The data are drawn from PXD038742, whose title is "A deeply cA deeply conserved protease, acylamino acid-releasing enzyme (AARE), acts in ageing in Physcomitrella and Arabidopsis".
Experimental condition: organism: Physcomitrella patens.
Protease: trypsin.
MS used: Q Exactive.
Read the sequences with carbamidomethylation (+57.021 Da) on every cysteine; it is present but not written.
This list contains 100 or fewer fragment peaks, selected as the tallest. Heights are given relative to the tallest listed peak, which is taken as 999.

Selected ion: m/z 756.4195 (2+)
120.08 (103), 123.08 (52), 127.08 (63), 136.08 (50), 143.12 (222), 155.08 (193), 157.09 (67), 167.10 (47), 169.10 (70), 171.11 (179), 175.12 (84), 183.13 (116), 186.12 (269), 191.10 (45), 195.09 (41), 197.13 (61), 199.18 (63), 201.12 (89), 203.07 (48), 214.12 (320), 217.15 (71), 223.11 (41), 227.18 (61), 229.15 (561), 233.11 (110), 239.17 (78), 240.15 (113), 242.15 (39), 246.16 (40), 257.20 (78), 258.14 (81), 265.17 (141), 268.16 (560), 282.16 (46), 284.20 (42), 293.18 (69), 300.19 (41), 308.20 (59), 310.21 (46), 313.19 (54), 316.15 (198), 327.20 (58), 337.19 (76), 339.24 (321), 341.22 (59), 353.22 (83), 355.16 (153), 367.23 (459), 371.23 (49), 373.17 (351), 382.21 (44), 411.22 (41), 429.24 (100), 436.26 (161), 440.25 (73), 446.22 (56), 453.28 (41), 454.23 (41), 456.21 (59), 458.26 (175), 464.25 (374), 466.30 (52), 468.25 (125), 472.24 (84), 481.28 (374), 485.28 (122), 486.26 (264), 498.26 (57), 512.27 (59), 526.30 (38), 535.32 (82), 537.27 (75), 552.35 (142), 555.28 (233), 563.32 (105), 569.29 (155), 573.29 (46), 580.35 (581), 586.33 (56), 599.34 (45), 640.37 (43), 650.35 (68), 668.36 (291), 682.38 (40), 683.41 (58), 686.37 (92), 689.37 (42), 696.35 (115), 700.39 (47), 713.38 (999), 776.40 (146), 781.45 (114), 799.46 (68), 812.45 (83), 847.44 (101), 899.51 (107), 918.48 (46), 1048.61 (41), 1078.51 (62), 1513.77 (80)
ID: GISDIITVPGLVNVD
Chance of being right: 0.99
Close rivals: nothing close
Theoretical neutral mass: 1510.8243 Da | Precursor error: +0.1 ppm | Cleavage: one end was not made by the enzyme | Order not fixed by the main ion series: G1-I2, P9-L11, V12-N13, V14-D15
Ion assignments:
- a(2), 143.12
- b(2), 171.11
- y(2), 233.11
- b(3), 258.14
- int PGL, 268.16
- int VNV, 313.19
- int ISD, 316.15
- int LVN, 327.20
- b(4)-18, 355.16
- int VPGL, 367.23
- b(4), 373.17
- int ISDI, 429.24
- y(4), 446.22
- a(5), 458.26
- b(5)-18, 468.25
- int PGLVN, 481.28
- b(5), 486.26
- int PGLVNV, 580.35
- b(6), 599.34
- b(7)-18, 682.38
- y(7)-17, 696.35
- b(7), 700.39
- y(7), 713.38
- b(8)-18, 781.45
- b(8), 799.46
- y(8), 812.45
- b(11)-18, 1048.61